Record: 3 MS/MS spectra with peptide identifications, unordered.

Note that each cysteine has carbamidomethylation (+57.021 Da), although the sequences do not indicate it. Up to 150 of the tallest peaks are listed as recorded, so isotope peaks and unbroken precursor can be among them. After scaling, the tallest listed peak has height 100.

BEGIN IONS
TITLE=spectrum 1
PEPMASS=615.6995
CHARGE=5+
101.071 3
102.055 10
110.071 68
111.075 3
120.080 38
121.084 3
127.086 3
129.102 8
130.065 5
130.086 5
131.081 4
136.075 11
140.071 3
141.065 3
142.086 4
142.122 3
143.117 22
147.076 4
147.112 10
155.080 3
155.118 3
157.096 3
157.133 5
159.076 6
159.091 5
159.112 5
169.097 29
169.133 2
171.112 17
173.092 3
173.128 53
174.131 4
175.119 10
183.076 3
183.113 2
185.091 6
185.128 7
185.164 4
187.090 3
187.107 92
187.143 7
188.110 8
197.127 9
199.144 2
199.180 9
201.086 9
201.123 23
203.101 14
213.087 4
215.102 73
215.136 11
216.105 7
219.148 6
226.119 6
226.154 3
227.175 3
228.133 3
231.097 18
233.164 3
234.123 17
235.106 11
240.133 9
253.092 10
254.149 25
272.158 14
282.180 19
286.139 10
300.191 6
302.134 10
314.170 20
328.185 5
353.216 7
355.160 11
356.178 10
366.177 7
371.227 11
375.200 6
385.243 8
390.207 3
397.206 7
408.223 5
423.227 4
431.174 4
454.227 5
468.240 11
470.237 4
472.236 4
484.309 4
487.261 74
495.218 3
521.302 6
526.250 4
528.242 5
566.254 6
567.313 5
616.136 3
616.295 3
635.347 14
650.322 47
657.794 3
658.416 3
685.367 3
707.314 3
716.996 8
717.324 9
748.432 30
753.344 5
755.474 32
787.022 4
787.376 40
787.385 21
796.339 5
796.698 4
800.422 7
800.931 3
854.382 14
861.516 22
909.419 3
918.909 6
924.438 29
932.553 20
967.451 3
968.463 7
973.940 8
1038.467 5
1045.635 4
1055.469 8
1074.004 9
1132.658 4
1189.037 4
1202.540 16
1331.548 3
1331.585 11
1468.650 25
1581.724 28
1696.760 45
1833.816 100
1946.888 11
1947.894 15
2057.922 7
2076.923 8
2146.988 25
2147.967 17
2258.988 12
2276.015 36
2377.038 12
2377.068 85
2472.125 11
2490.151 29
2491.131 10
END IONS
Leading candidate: VDVASILTEAEIHDIHEFMHHYPQSR (0.99)
Formula: C136H204N38O42S; Mass error: -3.4 ppm; Explained intensity: 70%
Peak assignments:
1833.816 → y14
187.107 → a2
2377.068 → y19
487.261 → y4
215.102 → b2
110.071 → H immonium
173.128 → int(SI-CO)
650.322 → y5
1696.760 → y13
120.080 → F immonium
2276.015 → y18
2490.151 → y20
924.438 → y7
1581.724 → y12
2146.988 → y17
254.149 → int(ASI-H2O)
1468.650 → y11
201.123 → int(SI)
143.117 → int(VA-CO)
787.385 → y6
314.170 → b3
231.097 → int(TE)
171.112 → int(VA)
1202.540 → y9
1947.894 → y15 iso1
203.101 → int(TE-CO)
272.158 → int(ASI)
2258.988 → y18-NH3
2472.125 → y20-H2O
136.075 → Y immonium
215.136 → int(LT)
1331.585 → y10
1946.888 → y15
371.227 → int(VASI)
302.134 → int(TEA)
253.092 → int(HD)
286.139 → int(DVA)
102.055 → E immonium
175.119 → y1
199.180 → int(IL-CO)
1074.004 → y17++
197.127 → int(LT-H2O)
201.086 → int(EA)
385.243 → int(ASIL)
188.110 → a2 iso1
973.940 → y15++
1055.469 → y8
2057.922 → y16-H2O
216.105 → b2 iso1
187.143 → int(LT-CO)
366.177 → int(IHD)
159.076 → int(AS)
226.119 → int(PQ)
566.254 → y13+++
1038.467 → y16++
528.242 → y8++
454.227 → b5-H2O
567.313 → b6-H2O
470.237 → y4-NH3
174.131 → int(SI-CO) iso1
472.236 → b5
431.174 → int(TEAE)
213.087 → int(TE-H2O)
131.081 → int(AS-CO)
1189.037 → y19++
173.092 → int(EA-CO)
495.218 → int(EIHD)
390.207 → y3
227.175 → int(IL)
657.794 → y10-NH3++
121.084 → F immonium iso1
967.451 → b25+++
141.065 → int(AS-H2O)
183.076 → int(EA-H2O)
111.075 → H immonium iso1
101.071 → Q immonium
183.113 → int(SI-H2O)

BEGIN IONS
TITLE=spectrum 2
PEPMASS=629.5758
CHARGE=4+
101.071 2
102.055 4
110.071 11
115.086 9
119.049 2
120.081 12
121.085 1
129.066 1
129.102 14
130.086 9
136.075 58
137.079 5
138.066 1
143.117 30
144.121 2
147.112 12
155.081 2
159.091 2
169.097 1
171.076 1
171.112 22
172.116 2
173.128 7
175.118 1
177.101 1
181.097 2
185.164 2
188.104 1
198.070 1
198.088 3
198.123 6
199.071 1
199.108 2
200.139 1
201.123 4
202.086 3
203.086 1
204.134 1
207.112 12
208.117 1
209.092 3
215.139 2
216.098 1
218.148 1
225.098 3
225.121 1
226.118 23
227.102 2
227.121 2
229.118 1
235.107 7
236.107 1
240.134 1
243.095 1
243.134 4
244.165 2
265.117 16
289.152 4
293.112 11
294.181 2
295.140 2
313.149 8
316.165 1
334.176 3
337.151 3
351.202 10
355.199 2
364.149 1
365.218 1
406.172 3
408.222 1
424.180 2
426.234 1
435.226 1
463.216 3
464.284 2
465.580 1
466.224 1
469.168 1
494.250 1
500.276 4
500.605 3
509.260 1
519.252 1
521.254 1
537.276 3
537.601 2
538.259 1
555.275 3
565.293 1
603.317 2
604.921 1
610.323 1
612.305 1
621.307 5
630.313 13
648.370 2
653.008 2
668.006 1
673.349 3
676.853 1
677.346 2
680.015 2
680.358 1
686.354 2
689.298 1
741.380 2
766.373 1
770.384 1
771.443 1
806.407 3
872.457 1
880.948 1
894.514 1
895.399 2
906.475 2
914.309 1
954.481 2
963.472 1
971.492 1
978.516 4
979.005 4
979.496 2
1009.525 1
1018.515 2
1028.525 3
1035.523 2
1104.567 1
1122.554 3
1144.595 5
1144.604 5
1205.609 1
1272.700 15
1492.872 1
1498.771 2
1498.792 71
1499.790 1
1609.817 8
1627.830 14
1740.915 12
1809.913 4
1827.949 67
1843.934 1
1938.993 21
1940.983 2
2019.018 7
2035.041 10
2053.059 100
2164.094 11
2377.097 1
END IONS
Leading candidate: VAYEPQSLEPEKPRENPSIGFK (0.99)
Formula: C113H175N29O36; Mass error: -0.5 ppm; Explained intensity: 79%
Peak assignments:
2053.059 → y18
1498.792 → y13
1827.949 → y16
136.075 → Y immonium
143.117 → a2
226.118 → int(PQ)
171.112 → b2
1938.993 → y17-NH3
265.117 → int(YE-CO)
1272.700 → y11
129.102 → y1-H2O
1627.830 → y14
120.081 → F immonium
207.112 → int(AY-CO)
147.112 → y1
1740.915 → y15
293.112 → int(YE)
2164.094 → y19-H2O
351.202 → y3
2035.041 → y18-H2O
130.086 → y1-NH3
313.149 → int(PQS)
1609.817 → y14-H2O
235.107 → int(AY)
173.128 → int(SL-CO)
198.123 → int(PQ-CO)
137.079 → Y immonium iso1
1144.604 → y10
201.123 → int(SL)
102.055 → E immonium
500.276 → y13+++
978.516 → y17++
243.134 → int(LE)
334.176 → b3
500.605 → y13+++ iso1
555.275 → int(PQSLE)
198.088 → int(QS-H2O)
209.092 → int(EP-H2O)
463.216 → b4
215.139 → int(LE-CO)
295.140 → int(PQS-H2O)
101.071 → Q immonium
144.121 → a2 iso1
227.102 → int(EP)
355.199 → int(PEK)
199.108 → int(EP-CO)
1018.515 → y18-NH3++
464.284 → y4
648.370 → y6
294.181 → y2
227.121 → int(PQ) iso1
172.116 → b2 iso1
316.165 → b3-H2O
426.234 → int(PQSL)
364.149 → int(AYE)
1499.790 → y13 iso1
208.117 → int(AY-CO) iso1
121.085 → F immonium iso1
216.098 → int(QS)
225.121 → int(LE-H2O)

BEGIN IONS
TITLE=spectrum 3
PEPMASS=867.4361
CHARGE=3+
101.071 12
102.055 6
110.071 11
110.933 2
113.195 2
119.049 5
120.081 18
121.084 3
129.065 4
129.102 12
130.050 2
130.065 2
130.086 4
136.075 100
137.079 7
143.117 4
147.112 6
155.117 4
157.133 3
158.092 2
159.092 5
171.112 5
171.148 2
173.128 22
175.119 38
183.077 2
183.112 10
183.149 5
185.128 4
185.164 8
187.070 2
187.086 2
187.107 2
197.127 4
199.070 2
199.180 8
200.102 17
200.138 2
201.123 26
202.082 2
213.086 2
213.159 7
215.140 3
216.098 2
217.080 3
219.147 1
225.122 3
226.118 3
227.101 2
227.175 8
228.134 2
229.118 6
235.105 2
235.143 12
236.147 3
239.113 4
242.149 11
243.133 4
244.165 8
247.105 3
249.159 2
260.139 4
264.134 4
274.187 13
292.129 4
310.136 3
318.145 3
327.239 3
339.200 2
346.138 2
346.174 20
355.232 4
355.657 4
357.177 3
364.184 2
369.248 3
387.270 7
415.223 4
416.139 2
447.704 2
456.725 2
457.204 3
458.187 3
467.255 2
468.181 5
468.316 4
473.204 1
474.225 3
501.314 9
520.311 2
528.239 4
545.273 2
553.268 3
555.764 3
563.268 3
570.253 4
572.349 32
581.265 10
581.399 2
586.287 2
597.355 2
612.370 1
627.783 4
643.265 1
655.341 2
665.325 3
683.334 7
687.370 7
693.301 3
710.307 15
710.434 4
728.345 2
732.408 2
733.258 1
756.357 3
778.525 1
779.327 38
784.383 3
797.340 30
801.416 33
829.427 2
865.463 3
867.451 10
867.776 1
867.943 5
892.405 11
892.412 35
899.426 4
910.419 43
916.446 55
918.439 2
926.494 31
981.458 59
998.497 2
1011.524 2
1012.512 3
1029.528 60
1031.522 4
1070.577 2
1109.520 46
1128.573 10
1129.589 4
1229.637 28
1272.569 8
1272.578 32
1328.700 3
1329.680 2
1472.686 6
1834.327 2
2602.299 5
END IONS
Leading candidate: HTDNIESLAQYVTVLDNDANLVR (0.99)
Formula: C111H178N32O40; Mass error: -0.5 ppm; Explained intensity: 72%
Peak assignments:
136.075 → Y immonium
1029.528 → y9
981.458 → b9
916.446 → y8
1109.520 → b10
910.419 → b8
779.327 → b7-H2O
175.119 → y1
892.412 → b8-H2O
801.416 → y7
572.349 → y5
1272.578 → b11
797.340 → b7
1229.637 → y11
201.123 → int(SL)
173.128 → int(SL-CO)
346.174 → int(YVT-H2O)
200.102 → int(AQ)
710.307 → b6
274.187 → y2
101.071 → Q immonium
110.071 → H immonium
581.265 → b5
183.112 → int(SL-H2O)
501.314 → y4
185.164 → int(VL-CO)
687.370 → y6
387.270 → y3
137.079 → Y immonium iso1
213.159 → int(VL)
1472.686 → b13
102.055 → E immonium
229.118 → int(LD)
468.181 → b4
185.128 → int(LA)
899.426 → y8-NH3
627.783 → b11-H2O++
243.133 → int(IE)
264.134 → int(QY-CO)
239.113 → b2
355.657 → b6++
292.129 → int(QY)
1328.700 → y12
458.187 → int(LDND)
225.122 → int(IE-H2O)
215.140 → int(IE-CO)
217.080 → int(TD)
784.383 → y7-NH3
157.133 → int(LA-CO)
553.268 → a5
357.177 → int(NIE)
1012.512 → y9-NH3
187.070 → int(DA)
200.138 → int(NI-CO)
1011.524 → y9-H2O
158.092 → y1-NH3
416.139 → int(DNDA)
228.134 → int(NI)
364.184 → int(YVT)
728.345 → b13-NH3++
199.070 → int(TD-H2O)

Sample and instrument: Digested with trypsin. The instrument used was Q Exactive. Fragment m/z values are singly charged equivalents where a charge could be assigned, and as recorded otherwise.